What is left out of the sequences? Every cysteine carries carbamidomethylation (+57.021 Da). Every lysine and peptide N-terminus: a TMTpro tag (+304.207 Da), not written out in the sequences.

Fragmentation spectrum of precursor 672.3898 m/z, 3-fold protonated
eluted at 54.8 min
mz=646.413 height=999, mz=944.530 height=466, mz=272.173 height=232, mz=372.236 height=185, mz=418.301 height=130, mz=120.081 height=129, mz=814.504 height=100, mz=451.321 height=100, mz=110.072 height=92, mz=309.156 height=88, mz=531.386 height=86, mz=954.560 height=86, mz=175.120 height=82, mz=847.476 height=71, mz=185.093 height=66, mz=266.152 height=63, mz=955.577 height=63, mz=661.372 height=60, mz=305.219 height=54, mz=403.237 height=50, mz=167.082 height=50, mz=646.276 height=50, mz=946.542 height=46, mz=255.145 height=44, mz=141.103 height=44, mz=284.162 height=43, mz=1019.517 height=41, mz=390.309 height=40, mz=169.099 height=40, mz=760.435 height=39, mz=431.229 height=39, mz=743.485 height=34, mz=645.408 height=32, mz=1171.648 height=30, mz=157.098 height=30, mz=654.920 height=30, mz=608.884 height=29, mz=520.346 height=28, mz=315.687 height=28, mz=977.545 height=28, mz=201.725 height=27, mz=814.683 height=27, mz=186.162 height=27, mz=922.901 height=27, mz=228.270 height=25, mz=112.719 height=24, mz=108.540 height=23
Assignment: ILDPAASVPSVFIEPR - very strong
PTMs: only the fixed ones
Molecular formula: C87[13C]7H152N20[15N]2O26
Calculated monoisotopic mass: 2014.1424 Da
Precursor mass error: +2.6 ppm
Cleavages seen: 10 of 15
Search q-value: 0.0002
Stretches of unproven order: P4-A5, A6-V8, F12-E14
What each peak is:
646.413	b3
944.530	y8
272.173	y2
418.301	b1
120.081	imm(F)
814.504	b5
531.386	b2
954.560	b7-H2O
175.120	y1
847.476	y7
185.093	int PS
266.152	int SVP-H2O
661.372	y5
167.082	int PS-H2O
255.145	y2-NH3
141.103	int PA-CO
284.162	int SVP
390.309	a1
169.099	int PA
760.435	y6
431.229	int PSVF
157.098	int PS-CO

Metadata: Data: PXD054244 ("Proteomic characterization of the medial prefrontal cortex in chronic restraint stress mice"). Taxon: Mus musculus. Recorded for this sample: material: medial prefrontal cortex. The protease here was trypsin. Note that the instrument was Orbitrap Fusion Lumos.